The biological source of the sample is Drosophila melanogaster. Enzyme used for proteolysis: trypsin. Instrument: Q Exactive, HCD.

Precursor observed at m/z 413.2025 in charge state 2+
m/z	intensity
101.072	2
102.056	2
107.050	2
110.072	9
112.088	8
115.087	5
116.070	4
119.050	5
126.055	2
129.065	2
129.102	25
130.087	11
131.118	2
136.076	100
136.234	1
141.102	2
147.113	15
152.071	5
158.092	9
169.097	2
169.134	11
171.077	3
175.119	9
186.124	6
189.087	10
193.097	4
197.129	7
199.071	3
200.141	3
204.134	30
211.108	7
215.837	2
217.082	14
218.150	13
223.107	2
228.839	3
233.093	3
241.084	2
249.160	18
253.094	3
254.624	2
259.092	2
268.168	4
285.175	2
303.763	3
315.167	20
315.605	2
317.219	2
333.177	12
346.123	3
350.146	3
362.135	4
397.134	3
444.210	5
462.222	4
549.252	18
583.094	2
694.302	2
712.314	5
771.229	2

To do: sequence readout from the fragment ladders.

The neutral mass is 824.390 Da for the 2+ precursor at m/z 413.2025.

Beginning at water plus a proton (19.018), read the y ions from the C-terminus:
y1 147.113: +128.095 = K
y2 204.134: +57.021 = G
y3 333.177: +129.043 = E
y4 462.222: +129.045 = E
y5 549.252: +87.030 = S
y6 712.314: +163.062 = Y
Interval from the last y ion to the full peptide (MH+): 113.08 = L/I

The spectrum is assigned to LYSEEGK, calculated mass 824.392 Da. Telling L from I takes more than these masses.

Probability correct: 99%
Fragment ions:
147.11: y1
204.13: y2
333.18: y3
462.22: y4
549.25: y5
712.31: y6
129.10: y1-18
130.09: y1-17
186.12: y2-18
315.17: y3-18
444.21: y4-18
694.30: y6-18
249.16: a2
189.09: int SE-28
199.07: int SE-18
217.08: int SE
241.08: int EE-18
259.09: int EE
346.12: int SEE
102.06: immonium E
136.08: immonium Y